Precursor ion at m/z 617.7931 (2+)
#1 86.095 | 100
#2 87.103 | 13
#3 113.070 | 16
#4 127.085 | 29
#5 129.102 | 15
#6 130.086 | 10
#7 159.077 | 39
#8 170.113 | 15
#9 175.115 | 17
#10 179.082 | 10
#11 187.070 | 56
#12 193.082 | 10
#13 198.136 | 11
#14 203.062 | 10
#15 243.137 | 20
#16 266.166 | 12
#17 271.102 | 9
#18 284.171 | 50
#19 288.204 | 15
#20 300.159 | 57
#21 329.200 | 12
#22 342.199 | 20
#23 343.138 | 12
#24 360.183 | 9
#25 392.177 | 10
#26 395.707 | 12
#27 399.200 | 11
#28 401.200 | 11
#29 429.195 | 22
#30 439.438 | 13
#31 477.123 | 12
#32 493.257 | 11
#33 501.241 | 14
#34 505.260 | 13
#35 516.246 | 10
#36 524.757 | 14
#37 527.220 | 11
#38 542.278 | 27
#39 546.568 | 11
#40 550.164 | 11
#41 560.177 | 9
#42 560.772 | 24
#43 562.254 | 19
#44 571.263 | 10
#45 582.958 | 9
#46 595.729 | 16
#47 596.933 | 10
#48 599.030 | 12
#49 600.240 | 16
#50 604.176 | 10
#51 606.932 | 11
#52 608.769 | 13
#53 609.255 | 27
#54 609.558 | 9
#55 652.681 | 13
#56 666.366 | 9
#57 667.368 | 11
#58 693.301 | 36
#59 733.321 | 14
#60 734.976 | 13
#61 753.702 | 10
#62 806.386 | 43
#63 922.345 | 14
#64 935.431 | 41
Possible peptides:
#1 DALELMYDHK (99%)
Mods: none; Calculated monoisotopic mass: 1233.5700 Da; Share of listed intensity explained: 48%; Source protein: Inosine-5'-monophosphate dehydrogenase (guaB, I3R435); Species: Haloferax mediterranei; Neutral mass: 1233.572 Da; Order not fixed by the main ion series: D1-A2, H9-K10
Fragment matches:
#1 86.095 | 100 Imm-L/I
#2 87.103 | 13 ?
#3 113.070 | 16 ?
#4 127.085 | 29 ?
#5 129.102 | 15 y_1-18
#6 130.086 | 10 y_1-17
#7 159.077 | 39 a_2
#8 170.113 | 15 ?
#9 175.115 | 17 ?
#10 179.082 | 10 ?
#11 187.070 | 56 b_2
#12 193.082 | 10 ?
#13 198.136 | 11 ?
#14 203.062 | 10 ?
#15 243.137 | 20 ?
#16 266.166 | 12 ?
#17 271.102 | 9 ?
#18 284.171 | 50 y_2
#19 288.204 | 15 ?
#20 300.159 | 57 b_3
#21 329.200 | 12 ?
#22 342.199 | 20 ?
#23 343.138 | 12 ?
#24 360.183 | 9 ?
#25 392.177 | 10 ?
#26 395.707 | 12 ?
#27 399.200 | 11 y_3
#28 401.200 | 11 a_4
#29 429.195 | 22 b_4
#30 439.438 | 13 ?
#31 477.123 | 12 ?
#32 493.257 | 11 ?
#33 501.241 | 14 ?
#34 505.260 | 13 ?
#35 516.246 | 10 y_8-17(2+)
#36 524.757 | 14 y_8(2+)
#37 527.220 | 11 ?
#38 542.278 | 27 b_5
#39 546.568 | 11 ?
#40 550.164 | 11 ?
#41 560.177 | 9 ?
#42 560.772 | 24 ?
#43 562.254 | 19 y_4
#44 571.263 | 10 ?
#45 582.958 | 9 ?
#46 595.729 | 16 ?
#47 596.933 | 10 ?
#48 599.030 | 12 ?
#49 600.240 | 16 ?
#50 604.176 | 10 ?
#51 606.932 | 11 ?
#52 608.769 | 13 ?
#53 609.255 | 27 ?
#54 609.558 | 9 ?
#55 652.681 | 13 ?
#56 666.366 | 9 ?
#57 667.368 | 11 ?
#58 693.301 | 36 y_5
#59 733.321 | 14 ?
#60 734.976 | 13 ?
#61 753.702 | 10 ?
#62 806.386 | 43 y_6
#63 922.345 | 14 ?
#64 935.431 | 41 y_7

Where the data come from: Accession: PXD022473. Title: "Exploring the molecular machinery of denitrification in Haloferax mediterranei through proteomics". Species sampled: Haloferax mediterranei ATCC 33500. Experimental condition: strain: R-4 (ATCC 33500); material: membrane fraction (detergent micelles); genotype: wild type; treatment: anaerobic with 50 mM nitrate (denitrifying); time: 6 days anaerobic incubation; medium: 20% salt water with 0.5% yeast extract; extract: Triton X-100 solubilised membrane proteins; method: reversed-phase peptide LC, positive ESI QTOF, Auto MS/MS. Digest: trypsin. MS/MS fragmentation: CID.